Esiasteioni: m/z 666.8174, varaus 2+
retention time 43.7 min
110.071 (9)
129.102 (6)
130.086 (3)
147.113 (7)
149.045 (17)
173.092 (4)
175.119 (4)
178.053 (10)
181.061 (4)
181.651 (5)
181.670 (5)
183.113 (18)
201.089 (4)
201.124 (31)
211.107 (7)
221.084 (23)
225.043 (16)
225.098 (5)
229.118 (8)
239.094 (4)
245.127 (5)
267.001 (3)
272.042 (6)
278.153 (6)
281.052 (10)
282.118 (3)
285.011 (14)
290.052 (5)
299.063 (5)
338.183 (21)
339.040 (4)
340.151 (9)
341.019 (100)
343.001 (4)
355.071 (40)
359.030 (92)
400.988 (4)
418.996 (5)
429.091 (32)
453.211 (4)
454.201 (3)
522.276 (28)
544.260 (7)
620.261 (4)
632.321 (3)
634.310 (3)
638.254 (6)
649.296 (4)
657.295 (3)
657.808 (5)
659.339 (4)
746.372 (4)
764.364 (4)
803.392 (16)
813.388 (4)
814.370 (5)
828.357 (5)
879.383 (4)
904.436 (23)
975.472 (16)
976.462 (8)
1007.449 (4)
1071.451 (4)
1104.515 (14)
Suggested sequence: EVEATGSHPFMK
P(correct): 0.99
Modified residues: none
Monoisotopic mass: 1331.6180 Da
Precursor error: +1.7 ppm
Intensity explained: 27%
Bond coverage: 9 of 11
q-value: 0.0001
Species: Mycobacterium tuberculosis
Observed mass: 1331.620 Da
Residues the ladder does not order: E1-V2, P9-F10
Fragment annotation:
110.071 (9) = immonium H
129.102 (6) = y1-18
130.086 (3) = y1-17
147.113 (7) = y1
149.045 (17) = ?
173.092 (4) = ?
175.119 (4) = ?
178.053 (10) = ?
181.061 (4) = ?
181.651 (5) = ?
181.670 (5) = ?
183.113 (18) = ?
201.089 (4) = ?
201.124 (31) = a2
211.107 (7) = b2-18
221.084 (23) = ?
225.043 (16) = ?
225.098 (5) = ?
229.118 (8) = b2
239.094 (4) = ?
245.127 (5) = ?
267.001 (3) = ?
272.042 (6) = ?
278.153 (6) = y2
281.052 (10) = ?
282.118 (3) = GSH internal
285.011 (14) = ?
290.052 (5) = ?
299.063 (5) = ?
338.183 (21) = ?
339.040 (4) = ?
340.151 (9) = b3-18
341.019 (100) = ?
343.001 (4) = ?
355.071 (40) = ?
359.030 (92) = ?
400.988 (4) = ?
418.996 (5) = ?
429.091 (32) = ?
453.211 (4) = ?
454.201 (3) = ?
522.276 (28) = y4
544.260 (7) = ?
620.261 (4) = ?
632.321 (3) = ?
634.310 (3) = ?
638.254 (6) = ?
649.296 (4) = ?
657.295 (3) = ?
657.808 (5) = parent-18(2+)
659.339 (4) = y5
746.372 (4) = y6
764.364 (4) = ?
803.392 (16) = y7
813.388 (4) = ?
814.370 (5) = ?
828.357 (5) = ?
879.383 (4) = ?
904.436 (23) = y8
975.472 (16) = y9
976.462 (8) = ?
1007.449 (4) = ?
1071.451 (4) = ?
1104.515 (14) = y10

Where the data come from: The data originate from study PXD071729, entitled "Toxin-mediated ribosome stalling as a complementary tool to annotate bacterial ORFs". The biological source of the sample is Mycobacterium tuberculosis H37Rv. For digestion, trypsin was used. Analysis was carried out on Orbitrap Eclipse.